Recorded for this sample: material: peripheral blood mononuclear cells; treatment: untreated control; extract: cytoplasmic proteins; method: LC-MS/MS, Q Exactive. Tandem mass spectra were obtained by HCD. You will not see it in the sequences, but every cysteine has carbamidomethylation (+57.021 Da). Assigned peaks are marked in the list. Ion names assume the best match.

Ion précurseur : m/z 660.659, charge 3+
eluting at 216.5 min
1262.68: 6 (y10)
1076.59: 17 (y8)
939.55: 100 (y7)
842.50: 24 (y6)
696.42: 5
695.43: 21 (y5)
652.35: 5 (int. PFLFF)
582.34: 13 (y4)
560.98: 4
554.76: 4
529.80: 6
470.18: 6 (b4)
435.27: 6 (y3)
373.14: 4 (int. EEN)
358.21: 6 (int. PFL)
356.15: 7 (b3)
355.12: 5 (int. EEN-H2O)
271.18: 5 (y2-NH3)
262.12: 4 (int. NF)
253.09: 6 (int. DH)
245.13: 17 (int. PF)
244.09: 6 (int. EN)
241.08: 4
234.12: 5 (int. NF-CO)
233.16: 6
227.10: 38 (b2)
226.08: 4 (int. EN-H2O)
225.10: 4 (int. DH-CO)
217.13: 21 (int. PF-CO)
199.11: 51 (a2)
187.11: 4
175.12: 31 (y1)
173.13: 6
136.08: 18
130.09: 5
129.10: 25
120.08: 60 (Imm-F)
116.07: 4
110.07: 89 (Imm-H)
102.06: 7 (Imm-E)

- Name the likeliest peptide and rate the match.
  PEENFTADHPFLFFIR
How sure: 99%

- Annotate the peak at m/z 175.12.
  At m/z 175.12 the ion is y1, which denotes the last residue (R), charge 1+.

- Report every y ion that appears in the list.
  y1, y3, y4, y5, y6, y7, y8 and y10.